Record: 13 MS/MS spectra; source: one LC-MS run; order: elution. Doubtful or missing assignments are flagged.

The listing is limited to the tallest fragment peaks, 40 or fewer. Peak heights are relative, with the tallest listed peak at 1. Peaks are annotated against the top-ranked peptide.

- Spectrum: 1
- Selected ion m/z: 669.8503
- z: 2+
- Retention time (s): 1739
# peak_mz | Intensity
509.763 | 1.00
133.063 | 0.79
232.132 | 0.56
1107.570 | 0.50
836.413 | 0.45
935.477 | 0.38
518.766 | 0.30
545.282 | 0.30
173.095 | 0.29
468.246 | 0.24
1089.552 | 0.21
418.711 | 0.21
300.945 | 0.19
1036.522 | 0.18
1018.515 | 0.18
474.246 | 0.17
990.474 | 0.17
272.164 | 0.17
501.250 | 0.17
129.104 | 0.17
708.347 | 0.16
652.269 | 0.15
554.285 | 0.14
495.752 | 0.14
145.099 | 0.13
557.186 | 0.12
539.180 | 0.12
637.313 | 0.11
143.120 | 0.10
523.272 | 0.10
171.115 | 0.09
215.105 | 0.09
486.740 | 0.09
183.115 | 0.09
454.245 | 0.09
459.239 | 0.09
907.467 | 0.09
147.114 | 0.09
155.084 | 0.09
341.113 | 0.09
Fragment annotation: y1 = 133.063; internal AV-CO = 143.120; a2 = 145.099; b2-H2O = 155.084; internal AV = 171.115; b2 = 173.095; y2-NH3 = 215.105; y2 = 232.132; internal VTA = 272.164; b9 2+ = 418.711; b10-H2O 2+ = 459.239; b10 2+ = 468.246; b11-H2O 2+ = 509.763; b11 2+ = 518.766; b6 = 523.272; b12-H2O 2+ = 545.282; b12 2+ = 554.285; b7 = 637.313; b8 = 708.347; b9 = 836.413; b10 = 935.477; b11-H2O = 1018.515; b11 = 1036.522; b12-H2O = 1089.552; b12 = 1107.570
Likeliest peptide: ATGGVHNAQVTAVN
Chance of being right: 0.99
Chemical formula: C55H91N19O20

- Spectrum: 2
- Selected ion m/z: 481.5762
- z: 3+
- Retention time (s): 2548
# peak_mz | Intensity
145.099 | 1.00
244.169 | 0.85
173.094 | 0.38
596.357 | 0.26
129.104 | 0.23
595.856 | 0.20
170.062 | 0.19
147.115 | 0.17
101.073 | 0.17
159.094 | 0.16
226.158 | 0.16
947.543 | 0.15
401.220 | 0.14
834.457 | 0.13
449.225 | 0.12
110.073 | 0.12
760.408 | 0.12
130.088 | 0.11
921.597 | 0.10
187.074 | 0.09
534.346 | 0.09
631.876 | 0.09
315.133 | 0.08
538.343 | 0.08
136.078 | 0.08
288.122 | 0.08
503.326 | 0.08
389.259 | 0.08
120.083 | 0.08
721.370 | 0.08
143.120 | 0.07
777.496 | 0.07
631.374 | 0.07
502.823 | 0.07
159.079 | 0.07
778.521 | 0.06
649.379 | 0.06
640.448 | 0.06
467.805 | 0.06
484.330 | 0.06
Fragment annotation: no assignments
Likeliest peptide: no confident match

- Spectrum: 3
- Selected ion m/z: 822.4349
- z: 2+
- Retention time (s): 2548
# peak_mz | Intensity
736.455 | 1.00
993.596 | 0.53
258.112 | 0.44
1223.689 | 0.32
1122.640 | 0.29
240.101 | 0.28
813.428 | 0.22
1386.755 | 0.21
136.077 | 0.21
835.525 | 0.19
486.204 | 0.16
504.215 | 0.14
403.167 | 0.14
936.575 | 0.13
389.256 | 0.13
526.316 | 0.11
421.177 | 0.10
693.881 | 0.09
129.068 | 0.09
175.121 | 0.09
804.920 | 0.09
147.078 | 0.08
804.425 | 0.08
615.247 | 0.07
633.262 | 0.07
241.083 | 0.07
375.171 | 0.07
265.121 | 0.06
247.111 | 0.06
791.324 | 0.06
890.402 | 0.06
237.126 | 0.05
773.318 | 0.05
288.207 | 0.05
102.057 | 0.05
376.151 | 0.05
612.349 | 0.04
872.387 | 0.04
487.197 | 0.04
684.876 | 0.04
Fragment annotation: a1 = 102.057; Y immonium = 136.077; y1 = 175.121; internal YT-CO = 237.126; b2-H2O = 240.101; b2-NH3 = 241.083; internal YT-H2O = 247.111; b2 = 258.112; internal YT = 265.121; y2 = 288.207; y3 = 389.256; b3-H2O = 403.167; b3 = 421.177; b4-H2O = 504.215; y4 = 526.316; y11 2+ = 612.349; b5-H2O = 633.262; y12-H2O 2+ = 684.876; y12 2+ = 693.881; y6 = 736.455; b7-H2O = 791.324; p-H2O 2+ = 813.428; y7 = 835.525; b8-H2O = 890.402; y8 = 936.575; y9 = 993.596; y10 = 1122.640; y11 = 1223.689; y12 = 1386.755
Likeliest peptide: EQYTEGTVPLHTLR
Chance of being right: 0.99
Chemical formula: C72H114N20O24

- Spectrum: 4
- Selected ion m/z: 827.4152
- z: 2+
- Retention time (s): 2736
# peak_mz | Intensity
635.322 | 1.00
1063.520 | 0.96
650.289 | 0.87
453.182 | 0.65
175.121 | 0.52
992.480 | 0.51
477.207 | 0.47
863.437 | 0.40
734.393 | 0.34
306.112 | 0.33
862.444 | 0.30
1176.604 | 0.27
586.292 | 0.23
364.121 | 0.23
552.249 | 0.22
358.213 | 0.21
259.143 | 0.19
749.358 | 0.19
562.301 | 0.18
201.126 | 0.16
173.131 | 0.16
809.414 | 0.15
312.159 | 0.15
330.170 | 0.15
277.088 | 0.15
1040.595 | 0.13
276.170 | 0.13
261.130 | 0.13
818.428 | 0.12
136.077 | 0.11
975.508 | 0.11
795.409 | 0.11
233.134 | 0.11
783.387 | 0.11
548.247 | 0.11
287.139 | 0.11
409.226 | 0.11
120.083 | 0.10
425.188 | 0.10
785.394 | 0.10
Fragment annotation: Y immonium = 136.077; a2 = 173.131; y1 = 175.121; b2 = 201.126; internal M(+15.99)I-CO = 233.134; internal M(+15.99)I = 261.130; internal EM(+15.99) = 277.088; b3-H2O = 312.159; b3 = 330.170; internal SEM(+15.99) = 364.121; y3 = 409.226; b4 = 477.207; y5 = 635.322; y6 = 734.393; y7 = 863.437; y8 = 992.480; y9 = 1063.520; y10 = 1176.604
Likeliest peptide: ISEM(+15.99)IAEEVPEAYR with an M+1 precursor
Chance of being right: 0.90
Chemical formula: C71H113N17O26S

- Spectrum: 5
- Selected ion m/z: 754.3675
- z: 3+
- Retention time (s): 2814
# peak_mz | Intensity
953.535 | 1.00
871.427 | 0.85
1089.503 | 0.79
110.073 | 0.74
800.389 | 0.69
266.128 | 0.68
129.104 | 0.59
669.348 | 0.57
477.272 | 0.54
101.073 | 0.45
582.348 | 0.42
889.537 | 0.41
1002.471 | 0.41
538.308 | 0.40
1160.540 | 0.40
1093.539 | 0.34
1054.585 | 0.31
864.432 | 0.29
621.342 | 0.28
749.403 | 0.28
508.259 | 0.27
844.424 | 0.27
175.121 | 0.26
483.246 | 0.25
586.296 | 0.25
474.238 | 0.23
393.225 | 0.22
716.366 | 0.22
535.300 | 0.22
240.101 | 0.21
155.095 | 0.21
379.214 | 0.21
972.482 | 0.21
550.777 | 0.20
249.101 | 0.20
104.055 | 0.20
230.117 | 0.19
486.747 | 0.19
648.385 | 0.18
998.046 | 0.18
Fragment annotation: Q immonium = 101.073; M immonium = 104.055; y1 = 175.121; internal AGT = 230.117; b9 2+ = 486.747; y4 = 538.308; b10 2+ = 550.777; b11 2+ = 586.296; y5 = 669.348; b7 = 716.366; y6 = 800.389; b8 = 844.424; y7 = 871.427; b9 = 972.482; y8 = 1002.471; y9 = 1089.503; y10 = 1160.540
Likeliest peptide: KAGTTQEQQQASMAMMSLYR with an M+1 precursor
Chance of being right: 0.99
Chemical formula: C92H154N28O32S3

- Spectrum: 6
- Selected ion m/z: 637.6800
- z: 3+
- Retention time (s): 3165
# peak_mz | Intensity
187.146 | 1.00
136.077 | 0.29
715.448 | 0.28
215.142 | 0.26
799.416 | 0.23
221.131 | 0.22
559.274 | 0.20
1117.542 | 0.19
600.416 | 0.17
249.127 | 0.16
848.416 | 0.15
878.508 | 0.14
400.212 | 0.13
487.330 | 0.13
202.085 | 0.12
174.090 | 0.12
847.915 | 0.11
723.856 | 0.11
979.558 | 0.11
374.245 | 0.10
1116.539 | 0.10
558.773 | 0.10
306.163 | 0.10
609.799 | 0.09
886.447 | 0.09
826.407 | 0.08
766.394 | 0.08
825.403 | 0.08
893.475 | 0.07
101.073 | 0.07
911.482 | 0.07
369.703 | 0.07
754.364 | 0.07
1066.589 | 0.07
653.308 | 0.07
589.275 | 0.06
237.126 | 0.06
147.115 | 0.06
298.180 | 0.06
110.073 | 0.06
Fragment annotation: Q immonium = 101.073; y7 2+ = 400.212; y5 = 589.275; y7 = 799.416; y8 = 886.447; b8-H2O = 893.475; b8 = 911.482
Likeliest peptide: WRPVDGLSLSPLDNQGR with an M+1 precursor
Chance of being right: 0.90
Chemical formula: C83H132N26O26

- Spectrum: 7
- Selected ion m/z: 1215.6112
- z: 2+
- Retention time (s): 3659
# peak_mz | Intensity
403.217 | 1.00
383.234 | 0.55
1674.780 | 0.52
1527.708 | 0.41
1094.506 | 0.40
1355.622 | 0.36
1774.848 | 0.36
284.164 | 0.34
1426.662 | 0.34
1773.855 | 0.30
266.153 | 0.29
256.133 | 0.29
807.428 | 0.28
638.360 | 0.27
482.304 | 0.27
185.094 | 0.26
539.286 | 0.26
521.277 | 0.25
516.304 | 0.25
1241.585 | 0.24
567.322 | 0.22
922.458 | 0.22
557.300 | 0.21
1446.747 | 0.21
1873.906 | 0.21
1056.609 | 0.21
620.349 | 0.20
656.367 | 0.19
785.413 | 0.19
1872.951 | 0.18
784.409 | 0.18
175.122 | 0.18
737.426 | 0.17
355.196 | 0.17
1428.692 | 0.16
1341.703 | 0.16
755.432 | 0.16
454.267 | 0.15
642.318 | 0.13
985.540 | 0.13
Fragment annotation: y1 = 175.122; b2-H2O = 185.094; b3-H2O = 256.133; internal PSV-H2O = 266.153; internal PSV = 284.164; internal PSVV = 383.234; y3 = 403.217; internal PSVVV = 482.304; y4 = 516.304; b6-H2O = 539.286; b6 = 557.300; b7-H2O = 638.360; b7 = 656.367; b8-H2O = 737.426; y6 = 807.428; y7 = 922.458; b10-H2O = 985.540; y9 = 1094.506; y10 = 1241.585; y11 = 1355.622; y12 = 1426.662; y13 = 1527.708; y14 = 1674.780; y15 = 1773.855; y15 isotope = 1774.848
Likeliest peptide: TTAPSVVVFTANFGDDYQLPMR with an M+1 precursor
Chance of being right: 0.99
Chemical formula: C109H165N27O34S

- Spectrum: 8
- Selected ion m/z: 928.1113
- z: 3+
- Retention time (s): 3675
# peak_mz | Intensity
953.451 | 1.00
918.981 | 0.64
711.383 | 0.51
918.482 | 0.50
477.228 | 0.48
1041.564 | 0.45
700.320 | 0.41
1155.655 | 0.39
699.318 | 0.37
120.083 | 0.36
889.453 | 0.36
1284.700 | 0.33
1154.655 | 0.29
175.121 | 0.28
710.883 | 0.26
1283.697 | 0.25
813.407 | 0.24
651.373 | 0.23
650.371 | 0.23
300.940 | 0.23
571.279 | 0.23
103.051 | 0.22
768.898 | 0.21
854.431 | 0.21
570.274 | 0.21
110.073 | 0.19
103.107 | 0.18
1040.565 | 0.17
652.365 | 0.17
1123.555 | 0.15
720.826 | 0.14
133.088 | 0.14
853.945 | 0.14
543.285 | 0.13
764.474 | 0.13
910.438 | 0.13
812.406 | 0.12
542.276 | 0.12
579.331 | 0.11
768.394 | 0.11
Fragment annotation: no assignments
Likeliest peptide: no peptide assigned

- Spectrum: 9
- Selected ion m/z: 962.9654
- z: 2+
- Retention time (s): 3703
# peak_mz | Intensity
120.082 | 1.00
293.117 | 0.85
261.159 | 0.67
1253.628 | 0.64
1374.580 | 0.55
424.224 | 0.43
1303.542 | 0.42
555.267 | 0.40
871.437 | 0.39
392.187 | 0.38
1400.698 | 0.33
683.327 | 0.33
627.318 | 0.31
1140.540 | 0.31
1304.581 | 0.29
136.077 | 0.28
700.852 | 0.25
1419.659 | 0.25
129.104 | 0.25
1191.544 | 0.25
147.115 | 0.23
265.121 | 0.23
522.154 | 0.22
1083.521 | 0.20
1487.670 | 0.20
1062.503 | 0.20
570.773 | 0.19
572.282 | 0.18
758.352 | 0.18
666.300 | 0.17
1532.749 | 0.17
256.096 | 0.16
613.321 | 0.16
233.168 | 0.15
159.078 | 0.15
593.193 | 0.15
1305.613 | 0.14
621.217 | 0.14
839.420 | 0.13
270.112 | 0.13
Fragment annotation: F immonium = 120.082; Y immonium = 136.077; a2 = 265.121; b2 = 293.117; b3 = 392.187; y4-NH3 = 555.267; y8 = 1062.503; y9 = 1191.544; y11 = 1419.659; y12 = 1532.749
Likeliest peptide: YEVLDLEDEFVYAYR with an M+1 precursor
Chance of being right: 0.90
Chemical formula: C90H126N18O29

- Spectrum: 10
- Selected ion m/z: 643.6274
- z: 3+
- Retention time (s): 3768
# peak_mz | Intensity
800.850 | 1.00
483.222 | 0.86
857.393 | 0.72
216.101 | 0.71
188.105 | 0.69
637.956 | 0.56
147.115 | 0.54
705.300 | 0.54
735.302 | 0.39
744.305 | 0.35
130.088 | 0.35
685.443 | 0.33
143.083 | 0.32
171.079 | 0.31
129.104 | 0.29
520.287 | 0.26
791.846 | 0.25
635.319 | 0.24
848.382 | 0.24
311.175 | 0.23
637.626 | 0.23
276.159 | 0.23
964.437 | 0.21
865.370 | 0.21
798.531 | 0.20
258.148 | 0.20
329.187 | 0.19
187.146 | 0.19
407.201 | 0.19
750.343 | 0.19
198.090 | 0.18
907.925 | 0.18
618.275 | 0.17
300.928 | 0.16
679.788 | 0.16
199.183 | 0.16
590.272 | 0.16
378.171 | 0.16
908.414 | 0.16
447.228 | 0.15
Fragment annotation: y1-H2O = 129.104; y1-NH3 = 130.088; y1 = 147.115; a2 = 188.105; b2-H2O = 198.090; b2 = 216.101; y2-H2O = 258.148; y2 = 276.159; b3-H2O = 311.175; b3 = 329.187; y3 = 407.201; y4 = 520.287; y5 = 635.319; p-H2O 3+ = 637.626; p-NH3 3+ = 637.956; y12 2+ = 679.788; y13-H2O 2+ = 735.302; y13 2+ = 744.305; y6 = 750.343; y14-H2O 2+ = 791.846; y14 2+ = 800.850; y15-H2O 2+ = 848.382; y15 2+ = 857.393; y7 = 865.370; y16 2+ = 907.925; y8 = 964.437
Likeliest peptide: NTLIEAVADVDDDLMEK and a calcium ion in place of two protons (+37.947 Da), position not fixed by the fragments
Chance of being right: 0.90

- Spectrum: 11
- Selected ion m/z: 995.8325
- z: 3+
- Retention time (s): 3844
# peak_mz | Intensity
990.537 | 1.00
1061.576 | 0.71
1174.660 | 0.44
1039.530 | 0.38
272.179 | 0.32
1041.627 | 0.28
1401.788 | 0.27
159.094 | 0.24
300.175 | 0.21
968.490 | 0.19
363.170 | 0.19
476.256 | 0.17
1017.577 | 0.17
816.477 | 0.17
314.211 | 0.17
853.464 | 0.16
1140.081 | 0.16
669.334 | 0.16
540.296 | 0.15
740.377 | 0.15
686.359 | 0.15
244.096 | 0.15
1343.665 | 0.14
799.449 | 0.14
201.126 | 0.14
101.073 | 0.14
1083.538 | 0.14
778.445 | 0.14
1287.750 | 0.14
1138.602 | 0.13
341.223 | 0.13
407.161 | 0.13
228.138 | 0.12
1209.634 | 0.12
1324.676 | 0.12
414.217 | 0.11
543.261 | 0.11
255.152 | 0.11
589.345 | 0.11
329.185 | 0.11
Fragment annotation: W immonium = 159.094; a2 = 272.179; b2 = 300.175; internal NEY = 407.161; b3 = 414.217; y4 = 540.296; b4 = 543.261; y5 = 669.334; y6 = 740.377; y7 = 853.464; y8 = 968.490; y9 = 1039.530; y20 2+ = 1083.538; y10 = 1138.602; y21 2+ = 1140.081; y11 = 1209.634; y12 = 1324.676
Likeliest peptide: WLNEYLNNSIDLNADAVADLAEHVER with an M+1 precursor
Chance of being right: 0.99
Chemical formula: C130H198N36O45

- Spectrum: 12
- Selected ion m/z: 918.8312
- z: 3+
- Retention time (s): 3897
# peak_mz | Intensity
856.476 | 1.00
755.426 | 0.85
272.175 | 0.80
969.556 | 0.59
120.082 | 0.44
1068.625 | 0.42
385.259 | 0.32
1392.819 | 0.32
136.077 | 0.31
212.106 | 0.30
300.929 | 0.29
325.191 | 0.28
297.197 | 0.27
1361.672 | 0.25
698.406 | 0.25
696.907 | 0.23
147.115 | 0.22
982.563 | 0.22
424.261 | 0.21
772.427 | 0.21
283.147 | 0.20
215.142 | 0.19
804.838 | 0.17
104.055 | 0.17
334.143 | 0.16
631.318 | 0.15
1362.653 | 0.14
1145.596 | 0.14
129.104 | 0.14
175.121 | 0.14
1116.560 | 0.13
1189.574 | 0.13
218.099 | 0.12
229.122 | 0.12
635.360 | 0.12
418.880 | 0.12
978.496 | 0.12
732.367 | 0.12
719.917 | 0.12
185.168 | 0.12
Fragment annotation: M immonium = 104.055; F immonium = 120.082; y1 = 175.121; internal PGG = 212.106; internal LT = 215.142; y2 = 272.175; internal PGGI = 325.191; b3 = 334.143; y3 = 385.259; internal PGGIV = 424.261; b6 = 631.318; y15 2+ = 696.907; y7 = 698.406; b7 = 732.367; y8 = 755.426; y9 = 856.476; y10 = 969.556; y11 = 1068.625; b11 = 1116.560; b13 = 1361.672; y15 = 1392.819
Likeliest peptide: AFDPLSTVN(+0.98)GLNMPGGIVLTGGNAALPR with an M+1 precursor
Chance of being right: 0.80
Alternatives: AFDPLSTVNGLNMPGGIVLTGGNAALPR with an M+2 precursor (0.05)
Deamidation and a 13C precursor both add about 1 Da.

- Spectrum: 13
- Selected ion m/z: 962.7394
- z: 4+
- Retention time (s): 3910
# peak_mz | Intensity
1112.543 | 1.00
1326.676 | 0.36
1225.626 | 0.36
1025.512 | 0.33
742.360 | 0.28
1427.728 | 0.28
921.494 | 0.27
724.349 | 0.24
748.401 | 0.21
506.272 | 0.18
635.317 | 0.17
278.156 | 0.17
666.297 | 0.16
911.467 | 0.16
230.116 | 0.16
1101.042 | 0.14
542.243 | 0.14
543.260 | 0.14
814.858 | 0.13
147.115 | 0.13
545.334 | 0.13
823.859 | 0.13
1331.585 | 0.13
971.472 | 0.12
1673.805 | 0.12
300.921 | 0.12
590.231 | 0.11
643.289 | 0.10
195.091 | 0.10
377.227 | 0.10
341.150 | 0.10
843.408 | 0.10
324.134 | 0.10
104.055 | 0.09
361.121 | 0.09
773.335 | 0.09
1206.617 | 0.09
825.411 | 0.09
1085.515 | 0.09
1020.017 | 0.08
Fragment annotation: M immonium = 104.055; y1 = 147.115; y5 = 545.334; b8 = 921.494; b19-H2O 2+ = 1025.512; y20 2+ = 1101.042; b11 = 1206.617
Likeliest peptide: NLTINHDIPTSPDQVYTSAMATADYLSLHMPLSTK with an M+2 precursor
Chance of being right: 0.60

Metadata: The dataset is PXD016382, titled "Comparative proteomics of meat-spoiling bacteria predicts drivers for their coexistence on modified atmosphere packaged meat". Cleavage enzyme: trypsin. Precursors were fragmented using HCD; instrument: Q Exactive HF-X.